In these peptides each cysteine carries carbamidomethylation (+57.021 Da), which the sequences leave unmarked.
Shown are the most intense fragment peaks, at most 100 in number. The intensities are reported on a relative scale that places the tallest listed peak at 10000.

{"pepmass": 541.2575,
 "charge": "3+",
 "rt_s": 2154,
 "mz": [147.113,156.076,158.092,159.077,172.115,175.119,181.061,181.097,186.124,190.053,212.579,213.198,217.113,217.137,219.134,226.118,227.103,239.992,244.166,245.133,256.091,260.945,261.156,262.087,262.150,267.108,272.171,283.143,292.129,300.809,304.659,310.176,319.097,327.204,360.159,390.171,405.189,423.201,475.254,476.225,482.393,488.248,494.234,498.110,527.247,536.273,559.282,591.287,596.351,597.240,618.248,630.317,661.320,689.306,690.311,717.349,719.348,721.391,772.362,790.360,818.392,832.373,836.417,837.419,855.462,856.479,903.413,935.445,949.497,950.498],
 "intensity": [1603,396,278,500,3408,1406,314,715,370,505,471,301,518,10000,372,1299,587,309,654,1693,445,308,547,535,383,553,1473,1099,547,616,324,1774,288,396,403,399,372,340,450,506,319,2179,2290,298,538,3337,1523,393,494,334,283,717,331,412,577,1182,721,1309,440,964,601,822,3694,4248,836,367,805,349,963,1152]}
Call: EHGVAPQADSAAPSER (almost certain, 99%)
Molecular formula: C66H104N22O26
Calculated mass: 1620.7492 Da
Mass error: +0.9 ppm
Intensity explained: 21%
Backbone bonds with an ion: 11 of 15
Order not shown by the fragments: E1-H2, G3-V4, P13-E15
What each peak is:
494.234 b5
488.248 y4
559.282 y5
175.119 y1
717.349 y7
832.373 y8
903.413 y9
719.348 b7
630.317 y6
267.108 b2
476.225 b5-H2O
772.362 b8-H2O
591.287 b6
405.189 b4-H2O
423.201 b4
158.092 y1-NH3

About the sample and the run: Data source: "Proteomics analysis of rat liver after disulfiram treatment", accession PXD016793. organism=Rattus norvegicus. Recorded for this sample: strain: Sprague-Dawley; material: liver; treatment: none (standard diet alone); dose: 0 mg/kg body weight; medium: standard diet; time: 12 weeks. Protease: trypsin. Data were collected with HCD fragmentation on Q Exactive.